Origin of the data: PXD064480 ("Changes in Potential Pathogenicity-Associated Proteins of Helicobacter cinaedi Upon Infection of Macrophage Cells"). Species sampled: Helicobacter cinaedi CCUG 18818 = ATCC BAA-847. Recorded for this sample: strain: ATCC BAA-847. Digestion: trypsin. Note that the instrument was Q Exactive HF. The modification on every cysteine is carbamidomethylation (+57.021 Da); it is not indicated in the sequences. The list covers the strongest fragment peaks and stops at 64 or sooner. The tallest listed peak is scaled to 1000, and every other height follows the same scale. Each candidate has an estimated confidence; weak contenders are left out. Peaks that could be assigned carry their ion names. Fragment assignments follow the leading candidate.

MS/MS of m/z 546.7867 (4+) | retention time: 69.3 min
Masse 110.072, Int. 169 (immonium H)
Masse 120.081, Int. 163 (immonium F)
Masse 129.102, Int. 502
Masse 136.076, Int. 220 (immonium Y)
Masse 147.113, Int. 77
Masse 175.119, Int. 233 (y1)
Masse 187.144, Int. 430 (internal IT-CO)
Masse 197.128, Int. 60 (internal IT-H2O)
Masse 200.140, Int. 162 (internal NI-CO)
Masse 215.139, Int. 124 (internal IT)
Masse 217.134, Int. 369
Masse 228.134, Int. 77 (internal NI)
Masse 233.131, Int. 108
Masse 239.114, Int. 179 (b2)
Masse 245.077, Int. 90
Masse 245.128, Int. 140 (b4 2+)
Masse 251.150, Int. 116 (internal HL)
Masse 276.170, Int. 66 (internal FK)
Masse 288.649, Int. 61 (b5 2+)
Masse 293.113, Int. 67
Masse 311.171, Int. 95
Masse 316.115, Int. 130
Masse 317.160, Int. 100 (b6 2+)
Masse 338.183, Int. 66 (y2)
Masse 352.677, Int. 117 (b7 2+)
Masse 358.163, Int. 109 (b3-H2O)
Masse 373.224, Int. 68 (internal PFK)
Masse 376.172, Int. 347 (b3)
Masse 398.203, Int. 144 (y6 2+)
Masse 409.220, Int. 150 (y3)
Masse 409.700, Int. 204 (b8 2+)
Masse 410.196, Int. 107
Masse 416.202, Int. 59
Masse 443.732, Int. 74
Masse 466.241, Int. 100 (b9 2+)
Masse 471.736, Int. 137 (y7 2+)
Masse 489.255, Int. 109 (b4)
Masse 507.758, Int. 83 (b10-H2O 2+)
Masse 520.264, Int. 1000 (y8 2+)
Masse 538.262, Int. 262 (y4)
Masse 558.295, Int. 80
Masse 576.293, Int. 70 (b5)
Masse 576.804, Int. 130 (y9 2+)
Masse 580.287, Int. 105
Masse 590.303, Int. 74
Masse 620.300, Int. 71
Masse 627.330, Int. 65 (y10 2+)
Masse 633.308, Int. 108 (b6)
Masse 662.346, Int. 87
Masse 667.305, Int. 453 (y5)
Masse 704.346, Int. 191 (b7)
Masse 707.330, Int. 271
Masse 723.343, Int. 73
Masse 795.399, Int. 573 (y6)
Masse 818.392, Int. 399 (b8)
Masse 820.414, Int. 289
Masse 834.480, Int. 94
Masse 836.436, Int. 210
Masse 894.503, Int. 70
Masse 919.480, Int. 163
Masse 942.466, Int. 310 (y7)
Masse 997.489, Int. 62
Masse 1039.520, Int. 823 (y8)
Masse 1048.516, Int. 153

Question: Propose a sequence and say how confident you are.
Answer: THHLSGANITIPFKEEAYR
Estimated confidence: firm
Alternative assignments: none

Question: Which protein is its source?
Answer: Shikimate dehydrogenase (NADP(+)) (aroE, A0AAI8QI64), residues 51 to 69.